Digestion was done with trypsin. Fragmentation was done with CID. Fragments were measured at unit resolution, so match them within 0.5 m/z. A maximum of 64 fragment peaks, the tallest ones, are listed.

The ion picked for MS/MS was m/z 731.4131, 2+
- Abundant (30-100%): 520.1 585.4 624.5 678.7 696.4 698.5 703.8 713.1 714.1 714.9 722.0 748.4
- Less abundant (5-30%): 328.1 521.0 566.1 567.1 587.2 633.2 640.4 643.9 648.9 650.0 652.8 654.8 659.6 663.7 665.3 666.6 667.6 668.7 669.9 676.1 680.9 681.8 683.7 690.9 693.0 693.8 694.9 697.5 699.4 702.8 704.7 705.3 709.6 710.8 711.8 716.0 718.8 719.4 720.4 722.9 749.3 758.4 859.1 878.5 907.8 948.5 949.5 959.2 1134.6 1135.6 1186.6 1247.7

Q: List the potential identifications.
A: TILGESLYPLVEK
Estimated confidence: 0.99

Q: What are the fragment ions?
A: {"328.1": "b3", "585.4": "y5", "624.5": "y11^2", "680.9": "y12^2", "696.4": "b7-H2O", "697.5": "b7-H2O isotope", "722.0": "p-H2O^2", "748.4": "y6", "749.3": "y6 isotope", "948.5": "y8", "1134.6": "y10", "1135.6": "y10 isotope", "1186.6": "b11", "1247.7": "y11"}

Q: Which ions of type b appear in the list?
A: b3 and b11.